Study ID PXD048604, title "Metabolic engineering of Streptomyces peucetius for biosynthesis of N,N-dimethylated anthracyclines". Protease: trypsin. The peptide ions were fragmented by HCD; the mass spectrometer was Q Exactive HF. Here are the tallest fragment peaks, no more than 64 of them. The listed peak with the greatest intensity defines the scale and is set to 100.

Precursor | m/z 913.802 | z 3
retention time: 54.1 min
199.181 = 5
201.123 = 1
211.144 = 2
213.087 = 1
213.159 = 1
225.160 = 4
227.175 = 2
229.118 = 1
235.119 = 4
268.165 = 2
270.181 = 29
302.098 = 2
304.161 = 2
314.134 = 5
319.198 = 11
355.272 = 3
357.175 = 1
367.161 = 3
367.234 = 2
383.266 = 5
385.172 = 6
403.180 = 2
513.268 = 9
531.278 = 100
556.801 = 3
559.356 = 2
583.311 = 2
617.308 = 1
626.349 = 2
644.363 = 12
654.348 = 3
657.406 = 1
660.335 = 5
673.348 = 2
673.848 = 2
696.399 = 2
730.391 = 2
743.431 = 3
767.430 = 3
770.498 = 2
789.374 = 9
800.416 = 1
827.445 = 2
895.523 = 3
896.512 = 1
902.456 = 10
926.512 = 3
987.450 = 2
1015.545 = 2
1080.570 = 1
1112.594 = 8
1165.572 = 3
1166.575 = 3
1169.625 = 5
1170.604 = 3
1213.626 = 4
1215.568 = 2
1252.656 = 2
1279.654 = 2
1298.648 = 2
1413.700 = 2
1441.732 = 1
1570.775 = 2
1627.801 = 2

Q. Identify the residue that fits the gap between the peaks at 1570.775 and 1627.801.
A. The match is glycine (G): gap 57.026, residue mass 57.021.

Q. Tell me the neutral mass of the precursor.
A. Subtract 1.00728 from the m/z and multiply the result by 3: 2738.384 Da.

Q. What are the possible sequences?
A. LIGATAHYVTADLDEGPIIEQEVER
Assignment confidence: 99%
Other contenders: none found

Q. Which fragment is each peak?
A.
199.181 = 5 a(2)
201.123 = 1 ?
211.144 = 2 ?
213.087 = 1 ?
213.159 = 1 ?
225.160 = 4 ?
227.175 = 2 b(2)
229.118 = 1 ?
235.119 = 4 ?
268.165 = 2 internal GPI
270.181 = 29 ?
302.098 = 2 internal DEG
304.161 = 2 y(2)
314.134 = 5 ?
319.198 = 11 ?
355.272 = 3 ?
357.175 = 1 internal QEV
367.161 = 3 ?
367.234 = 2 ?
383.266 = 5 ?
385.172 = 6 ?
403.180 = 2 ?
513.268 = 9 ?
531.278 = 100 ?
556.801 = 3 y(9)++
559.356 = 2 ?
583.311 = 2 ?
617.308 = 1 ?
626.349 = 2 ?
644.363 = 12 ?
654.348 = 3 ?
657.406 = 1 ?
660.335 = 5 y(5)
673.348 = 2 ?
673.848 = 2 ?
696.399 = 2 ?
730.391 = 2 ?
743.431 = 3 ?
767.430 = 3 ?
770.498 = 2 ?
789.374 = 9 y(6)
800.416 = 1 ?
827.445 = 2 b(8)
895.523 = 3 ?
896.512 = 1 ?
902.456 = 10 y(7)
926.512 = 3 b(9)
987.450 = 2 ?
1015.545 = 2 y(8)
1080.570 = 1 b(11)-H2O
1112.594 = 8 y(9)
1165.572 = 3 ?
1166.575 = 3 ?
1169.625 = 5 y(10)
1170.604 = 3 ?
1213.626 = 4 b(12)
1215.568 = 2 ?
1252.656 = 2 ?
1279.654 = 2 ?
1298.648 = 2 y(11)
1413.700 = 2 y(12)
1441.732 = 1 b(14)
1570.775 = 2 b(15)
1627.801 = 2 b(16)

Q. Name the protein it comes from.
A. Formyltetrahydrofolate deformylase (purU, A0ABY6IAB0), residues 214 to 238.

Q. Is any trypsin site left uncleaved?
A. Zero missed sites.